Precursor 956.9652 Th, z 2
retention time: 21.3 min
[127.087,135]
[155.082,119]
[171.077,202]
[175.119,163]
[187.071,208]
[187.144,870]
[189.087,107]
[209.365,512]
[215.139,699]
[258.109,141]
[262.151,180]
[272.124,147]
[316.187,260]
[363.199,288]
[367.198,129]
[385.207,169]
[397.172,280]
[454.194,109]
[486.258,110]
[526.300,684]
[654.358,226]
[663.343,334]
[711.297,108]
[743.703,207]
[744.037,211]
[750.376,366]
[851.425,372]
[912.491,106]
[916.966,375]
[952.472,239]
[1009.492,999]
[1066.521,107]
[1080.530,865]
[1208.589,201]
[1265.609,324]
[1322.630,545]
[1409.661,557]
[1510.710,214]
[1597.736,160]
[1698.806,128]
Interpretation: TITSTSGGQAGTTSGGSVTSR (prob. 99%)
Modifications: none
Formula: C74H129N25O34
Theoretical neutral mass: 1911.9134 Da
Order taken from the database: T1-I2, G15-V18
Matched peaks:
  171.077 TS-H2O internal
  175.119 y1
  187.144 a2
  189.087 TS internal
  215.139 b2
  262.151 y2
  316.187 b3
  363.199 y3
  385.207 b4-H2O
  486.258 b5-H2O
  663.343 y7
  750.376 y8
  851.425 y9
  952.472 y10
  1009.492 y11
  1080.530 y12
  1208.589 y13
  1265.609 y14
  1322.630 y15
  1409.661 y16
  1510.710 y17
  1597.736 y18

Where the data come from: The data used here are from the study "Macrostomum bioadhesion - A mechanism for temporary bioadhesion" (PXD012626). The sample analysed here came from Macrostomum lignano. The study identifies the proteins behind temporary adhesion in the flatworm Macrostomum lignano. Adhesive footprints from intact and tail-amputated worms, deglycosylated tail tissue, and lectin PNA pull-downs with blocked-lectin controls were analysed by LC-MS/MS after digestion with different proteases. The protease used was trypsin. For these measurements the instrument was Q Exactive and fragmentation was done by HCD.